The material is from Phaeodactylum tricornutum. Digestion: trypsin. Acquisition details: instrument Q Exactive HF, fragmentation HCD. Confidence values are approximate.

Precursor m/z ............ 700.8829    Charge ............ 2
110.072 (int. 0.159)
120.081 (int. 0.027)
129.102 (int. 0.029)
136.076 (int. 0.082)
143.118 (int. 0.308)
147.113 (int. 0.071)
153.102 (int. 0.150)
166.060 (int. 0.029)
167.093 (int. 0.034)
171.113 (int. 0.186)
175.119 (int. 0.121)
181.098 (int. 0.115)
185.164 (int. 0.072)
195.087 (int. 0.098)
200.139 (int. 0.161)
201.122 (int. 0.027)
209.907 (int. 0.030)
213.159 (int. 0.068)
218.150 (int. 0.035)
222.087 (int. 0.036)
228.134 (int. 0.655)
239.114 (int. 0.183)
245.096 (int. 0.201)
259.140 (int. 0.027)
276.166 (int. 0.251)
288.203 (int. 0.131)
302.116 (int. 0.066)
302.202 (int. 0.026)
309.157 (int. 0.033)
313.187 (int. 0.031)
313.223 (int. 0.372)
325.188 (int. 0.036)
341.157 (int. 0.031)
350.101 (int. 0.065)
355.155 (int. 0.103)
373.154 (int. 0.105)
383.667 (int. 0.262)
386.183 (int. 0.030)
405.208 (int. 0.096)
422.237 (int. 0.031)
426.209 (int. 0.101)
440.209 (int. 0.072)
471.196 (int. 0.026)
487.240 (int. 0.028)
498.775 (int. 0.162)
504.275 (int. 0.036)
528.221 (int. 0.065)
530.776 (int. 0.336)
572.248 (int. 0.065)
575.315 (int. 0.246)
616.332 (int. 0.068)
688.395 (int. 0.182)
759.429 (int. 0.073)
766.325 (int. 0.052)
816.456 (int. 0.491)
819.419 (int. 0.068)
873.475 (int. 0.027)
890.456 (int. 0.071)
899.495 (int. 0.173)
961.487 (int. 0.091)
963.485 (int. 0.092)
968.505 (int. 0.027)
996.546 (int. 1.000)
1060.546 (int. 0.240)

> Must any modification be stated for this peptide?
Yes. The peptide carries the following: oxidation on M6.

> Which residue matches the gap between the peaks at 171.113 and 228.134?
It works out to 57.021, which fits glycine (G) (residue mass 57.021).

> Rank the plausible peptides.
1. LGGIPM(+15.99)GAIAVETR	99%

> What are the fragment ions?
mz,ion
996.55,b11
228.13,b3
816.46,y8
530.78,y10++
143.12,a2
276.17,y2
575.32,y5
1060.55,y10
245.10,int PM(+15.99)
171.11,b2
688.40,y6
899.50,y9-CH4SO
498.78,y10-CH4SO++
200.14,a3
153.10,b2-H2O
175.12,y1
373.15,int PM(+15.99)GA
405.21,y3
963.49,y9
759.43,y7
302.12,int PM(+15.99)G
325.19,int GGIP
504.28,y4
313.19,int GAIA
259.14,y2-NH3